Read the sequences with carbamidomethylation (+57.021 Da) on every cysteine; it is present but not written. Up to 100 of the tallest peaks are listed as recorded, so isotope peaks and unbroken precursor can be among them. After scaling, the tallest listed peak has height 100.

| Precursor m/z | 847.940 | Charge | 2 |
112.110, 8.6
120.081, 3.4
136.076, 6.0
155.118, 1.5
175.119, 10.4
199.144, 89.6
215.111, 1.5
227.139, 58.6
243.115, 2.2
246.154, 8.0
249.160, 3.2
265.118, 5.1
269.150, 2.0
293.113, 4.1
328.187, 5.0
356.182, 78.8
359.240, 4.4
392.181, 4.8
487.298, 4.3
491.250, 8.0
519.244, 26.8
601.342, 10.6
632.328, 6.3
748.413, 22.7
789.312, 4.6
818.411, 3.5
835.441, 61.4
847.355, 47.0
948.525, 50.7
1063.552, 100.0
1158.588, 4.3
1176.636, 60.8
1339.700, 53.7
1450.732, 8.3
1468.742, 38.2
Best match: [+26.0157]-SLEYLDLSFNQIAR [moderate]
Ion assignments: 120.081: imm F, 136.076: imm Y, 175.119: y1, 199.144: a2, 227.139: b2, 246.154: y2, 265.118: internal-EY-CO, 293.113: internal-EY, 328.187: a3, 356.182: b3, 359.240: y3, 392.181: internal-YLD, 487.298: y4, 491.250: a4, 519.244: b4, 601.342: y5, 632.328: b5, 748.413: y6, 818.411: y7-NH3, 835.441: y7, 948.525: y8, 1063.552: y9, 1176.636: y10, 1339.700: y11, 1450.732: y12-H2O, 1468.742: y12

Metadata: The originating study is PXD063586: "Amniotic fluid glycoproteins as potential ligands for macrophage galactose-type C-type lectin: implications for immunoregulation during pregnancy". The sample was obtained from Homo sapiens. Experimental condition: material: amniotic fluid. The digestion used trypsin. The measurements were made on Orbitrap Exploris 480.